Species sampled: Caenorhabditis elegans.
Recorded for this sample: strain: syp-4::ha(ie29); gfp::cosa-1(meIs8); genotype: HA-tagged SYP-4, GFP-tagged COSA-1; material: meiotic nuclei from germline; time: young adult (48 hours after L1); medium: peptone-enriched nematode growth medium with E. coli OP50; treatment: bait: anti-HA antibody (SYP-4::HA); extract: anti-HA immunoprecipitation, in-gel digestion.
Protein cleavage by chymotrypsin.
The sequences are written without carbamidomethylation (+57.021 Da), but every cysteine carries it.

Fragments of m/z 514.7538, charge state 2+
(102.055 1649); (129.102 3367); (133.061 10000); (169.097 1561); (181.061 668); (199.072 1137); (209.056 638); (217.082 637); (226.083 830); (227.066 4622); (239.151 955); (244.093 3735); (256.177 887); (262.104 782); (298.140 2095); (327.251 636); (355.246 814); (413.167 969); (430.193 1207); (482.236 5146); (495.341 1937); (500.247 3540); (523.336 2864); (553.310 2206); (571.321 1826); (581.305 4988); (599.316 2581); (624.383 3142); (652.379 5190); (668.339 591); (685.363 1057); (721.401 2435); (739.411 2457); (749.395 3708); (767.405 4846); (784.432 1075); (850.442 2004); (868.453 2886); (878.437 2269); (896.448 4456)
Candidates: {"EDVRVPAEN": "high"}
Formula: C42H69N13O17
Calculated monoisotopic mass: 1027.4934 Da
Error: -0.4 ppm
Precursor neutral mass: 1027.493 Da
Termini: one end was not made by the enzyme
Matched peaks: 133.061 y(1), 262.104 y(2), 430.193 y(4), 685.363 y(6), 784.432 y(7), 500.247 b(4), 599.316 b(5), 767.405 b(7), 896.448 b(8), 244.093 y(2)-H2O, 413.167 y(4)-NH3, 668.339 y(6)-NH3, 227.066 b(2)-H2O, 482.236 b(4)-H2O, 581.305 b(5)-H2O, 749.395 b(7)-H2O, 878.437 b(8)-H2O, 102.055 a(1), 217.082 a(2), 571.321 a(5), 739.411 a(7), 868.453 a(8), 169.097 internal PA, 256.177 internal VR, 298.140 internal PAE, 355.246 internal VRV